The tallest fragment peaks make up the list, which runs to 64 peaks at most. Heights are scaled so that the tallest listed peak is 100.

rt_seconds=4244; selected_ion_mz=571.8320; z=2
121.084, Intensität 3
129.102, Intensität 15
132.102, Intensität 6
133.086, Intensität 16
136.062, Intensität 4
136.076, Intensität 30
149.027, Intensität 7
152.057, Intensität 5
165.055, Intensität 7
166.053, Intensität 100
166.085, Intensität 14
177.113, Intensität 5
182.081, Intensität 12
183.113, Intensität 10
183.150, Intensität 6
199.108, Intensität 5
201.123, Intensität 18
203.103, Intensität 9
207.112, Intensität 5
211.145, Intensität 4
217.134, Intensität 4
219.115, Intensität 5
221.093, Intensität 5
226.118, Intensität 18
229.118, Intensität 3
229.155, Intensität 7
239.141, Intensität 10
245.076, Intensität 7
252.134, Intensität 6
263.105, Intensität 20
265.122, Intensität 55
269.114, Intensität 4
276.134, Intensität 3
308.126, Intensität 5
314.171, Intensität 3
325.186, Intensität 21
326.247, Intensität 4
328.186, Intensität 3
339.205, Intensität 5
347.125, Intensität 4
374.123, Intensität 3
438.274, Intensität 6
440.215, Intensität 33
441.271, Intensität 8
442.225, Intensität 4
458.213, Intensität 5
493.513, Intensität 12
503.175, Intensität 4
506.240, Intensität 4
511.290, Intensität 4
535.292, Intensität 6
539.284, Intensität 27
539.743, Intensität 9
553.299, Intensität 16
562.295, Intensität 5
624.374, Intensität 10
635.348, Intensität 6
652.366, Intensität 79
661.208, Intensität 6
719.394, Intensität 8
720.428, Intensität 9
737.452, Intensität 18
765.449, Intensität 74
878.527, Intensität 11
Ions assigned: y1 +M(ox) = 166.053; y2 +V = 265.122; b2 +LP = 211.145; b3 +Q = 339.205; b4 +V = 438.274; b5 +D = 553.299; b6 +V = 652.366; b7 +I = 765.449; b8 +I = 878.527; y2-64 = 201.123; b5-18 = 535.292; b6-17 = 635.348; a2 = 183.150; a6 = 624.374; a7 = 737.452; int(PQ) = 226.118; int(VDV) = 314.171; int(PQV) = 325.186; int(DVI) = 328.186; int(PQVD) = 440.215; int(DVII) = 441.271; int(PQVDV) = 539.284
Interpretation: LPQVDVIIVM(ox)
Confidence: 0.99
Mods: oxidation on M10 | Molecular formula: C52H91N11O15S | Monoisotopic mass: 1141.6417 Da | Matched intensity: 63% | Cleavages seen: 8 of 9 | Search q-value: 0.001 | Organism: Homo sapiens | Residues the ladder does not order: L1-P2

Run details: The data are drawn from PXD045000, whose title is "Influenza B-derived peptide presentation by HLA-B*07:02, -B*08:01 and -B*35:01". Species sampled: Homo sapiens. Recorded for this sample: strain: C1R.B*35:01; material: B-lymphoblastoid cells; genotype: transfected with HLA-B*35:01; treatment: uninfected; extract: HLA class I peptides immunopurified with W6/32 antibody; fraction: pool 9. No protease step here; the peptides were measured undigested. Instrument used: Q Exactive.